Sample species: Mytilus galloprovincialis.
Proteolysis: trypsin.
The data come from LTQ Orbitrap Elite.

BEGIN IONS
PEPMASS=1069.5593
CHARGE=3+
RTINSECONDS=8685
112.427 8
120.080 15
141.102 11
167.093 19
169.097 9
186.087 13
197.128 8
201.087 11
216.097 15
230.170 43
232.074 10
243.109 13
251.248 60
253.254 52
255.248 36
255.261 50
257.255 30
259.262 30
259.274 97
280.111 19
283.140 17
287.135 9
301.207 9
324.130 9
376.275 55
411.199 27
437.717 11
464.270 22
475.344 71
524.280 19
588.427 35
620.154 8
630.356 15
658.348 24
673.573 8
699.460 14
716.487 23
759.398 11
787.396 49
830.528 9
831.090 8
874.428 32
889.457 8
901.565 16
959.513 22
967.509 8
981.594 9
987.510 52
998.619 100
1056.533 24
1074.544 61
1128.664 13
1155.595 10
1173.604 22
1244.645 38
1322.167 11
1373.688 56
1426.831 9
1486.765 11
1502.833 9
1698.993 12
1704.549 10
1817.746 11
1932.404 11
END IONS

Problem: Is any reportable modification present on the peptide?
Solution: Yes, the peptide bears a TMT 6/10/11-plex tag on the N-terminus, carbamidomethylation on H3, carbamidomethylation on C15 and a TMT 6/10/11-plex tag on K24.

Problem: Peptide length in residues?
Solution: Residue count: 24.

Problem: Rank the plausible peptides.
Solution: (tmt)-AYH(cam)ESLSVAEITNAC(cam)FEPANQLVK(tmt), high, 90%

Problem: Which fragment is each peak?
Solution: Imm-F 120.080, internal-PA-CO 141.102, internal-PA 169.097, internal-NA 186.087, internal-AE 201.087, internal-TN 216.097, intact tag 230.170, internal-AC(cam) 232.074, internal-NQ 243.109, internal-PAN 283.140, internal-TNA 287.135, b1+ 301.207, internal-H(cam)E 324.130, y1+ 376.275, internal-PANQ 411.199, b5++ 437.717, b2+ 464.270, y2+ 475.344, internal-PANQL 524.280, y3+ 588.427, a3+ 630.356, b3+ 658.348, y4-NH3+ 699.460, y4+ 716.487, a4+ 759.398, b4+ 787.396, y5+ 830.528, b5+ 874.428, y6+ 901.565, a6+ 959.513, y7-NH3+ 981.594, b6+ 987.510, y7+ 998.619, b7-H2O+ 1056.533, b7+ 1074.544, b8-H2O+ 1155.595, b8+ 1173.604, b9+ 1244.645, b10+ 1373.688, b11+ 1486.765

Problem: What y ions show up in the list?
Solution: y1, y2, y3, y4, y5, y6 and y7.